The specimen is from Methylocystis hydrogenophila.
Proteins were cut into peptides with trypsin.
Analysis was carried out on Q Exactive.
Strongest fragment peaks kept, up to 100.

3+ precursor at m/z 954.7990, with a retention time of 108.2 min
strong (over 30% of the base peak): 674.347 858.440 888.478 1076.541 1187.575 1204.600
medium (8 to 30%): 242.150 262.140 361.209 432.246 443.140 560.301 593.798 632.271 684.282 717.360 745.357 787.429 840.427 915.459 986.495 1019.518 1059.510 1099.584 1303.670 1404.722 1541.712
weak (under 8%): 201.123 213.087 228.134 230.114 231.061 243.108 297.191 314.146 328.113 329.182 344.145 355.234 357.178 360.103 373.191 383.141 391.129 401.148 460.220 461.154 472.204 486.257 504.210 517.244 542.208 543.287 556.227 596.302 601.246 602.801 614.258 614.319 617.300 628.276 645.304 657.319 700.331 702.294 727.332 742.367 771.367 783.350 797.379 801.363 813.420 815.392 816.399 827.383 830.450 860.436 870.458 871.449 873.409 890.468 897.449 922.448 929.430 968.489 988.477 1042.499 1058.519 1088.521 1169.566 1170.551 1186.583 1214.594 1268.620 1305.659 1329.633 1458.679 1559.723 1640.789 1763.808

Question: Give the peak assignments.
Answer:
y_2 262.140
y_3 361.209
y_4 432.246
y_5 560.301
y_6 674.347
y_7 787.429
y_8 888.478
y_9 1019.518
y_10 1076.541
y_11 1204.600
y_11++ 602.801
y_12 1303.670
y_13 1404.722
y_16 1763.808
y_20++ 1059.510
b_3 242.150
b_4 373.191
b_5 460.220
b_6 517.244
b_7 632.271
b_8 745.357
b_9 858.440
b_10 915.459
b_11 986.495
b_12 1099.584
b_14 1329.633
b_15 1458.679
b_16 1559.723
y_6-NH3 657.319
y_8-H2O 870.458
y_8-NH3 871.449
y_10-H2O 1058.519
y_11-H2O 1186.583
y_11-NH3 1187.575
y_11-H2O++ 593.798
y_16-H2O++ 873.409
b_7-H2O 614.258
b_9-H2O 840.427
b_10-H2O 897.449
b_11-H2O 968.489
b_16-H2O 1541.712
b_17-H2O 1640.789
a_8 717.360
TV internal 201.123
VQ internal 228.134
DD internal 231.061
NQ internal 243.108
NQA internal 314.146
TVQ internal 329.182
IDD internal 344.145
LIGA internal 355.234
GAID internal 357.178
DDE internal 360.103
MSGD internal 391.129
DDET internal 461.154

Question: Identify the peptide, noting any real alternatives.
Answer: AGIMSGDLIGAIDDETVQGMTLNQAVDK (99%)

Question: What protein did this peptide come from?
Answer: S41 family peptidase (F7D13_08570, A0ABX6EJF9, Methylocystis rosea), residues 130 to 157 (shared; other genes: 1).

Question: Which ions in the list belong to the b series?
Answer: b3, b4, b5, b6, b7, b8, b9, b10, b11, b12, b14, b15 and b16.

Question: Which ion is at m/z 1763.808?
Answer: m/z 1763.808 represents y_16, namely the last 16 residues (DDETVQGMTLNQAVDK), charge 1+.

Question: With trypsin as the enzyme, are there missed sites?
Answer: No.